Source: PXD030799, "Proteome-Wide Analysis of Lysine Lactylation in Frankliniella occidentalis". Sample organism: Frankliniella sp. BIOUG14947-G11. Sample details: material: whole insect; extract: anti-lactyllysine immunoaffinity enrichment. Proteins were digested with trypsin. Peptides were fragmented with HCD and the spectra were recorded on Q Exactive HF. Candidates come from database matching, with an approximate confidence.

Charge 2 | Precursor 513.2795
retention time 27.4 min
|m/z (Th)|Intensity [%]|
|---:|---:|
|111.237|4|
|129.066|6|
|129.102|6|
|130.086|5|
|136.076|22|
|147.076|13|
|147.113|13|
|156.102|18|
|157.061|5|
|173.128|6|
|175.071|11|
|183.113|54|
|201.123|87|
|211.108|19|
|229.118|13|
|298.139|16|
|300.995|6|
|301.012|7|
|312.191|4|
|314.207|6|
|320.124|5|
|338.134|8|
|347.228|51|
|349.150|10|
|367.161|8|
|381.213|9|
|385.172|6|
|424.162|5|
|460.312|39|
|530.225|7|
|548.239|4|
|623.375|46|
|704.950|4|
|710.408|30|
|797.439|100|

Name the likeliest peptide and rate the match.
1. EVSSYIK[Lactyl]K, 90%

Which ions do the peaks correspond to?
y1-H2O 129.102, y1-NH3 130.086, imm Y 136.076, internal SS-CO 147.076, y1 147.113, internal SS-H2O 157.061, internal SS 175.071, a2 201.123, b2-H2O 211.108, b2 229.118, b3-H2O 298.139, y4^2 312.191, internal IK[Lactyl] 314.207, internal SSY-H2O 320.124, internal SSY 338.134, y2 347.228, b4-H2O 385.172, y3 460.312, b5-H2O 548.239, y4 623.375, y5 710.408, y6 797.439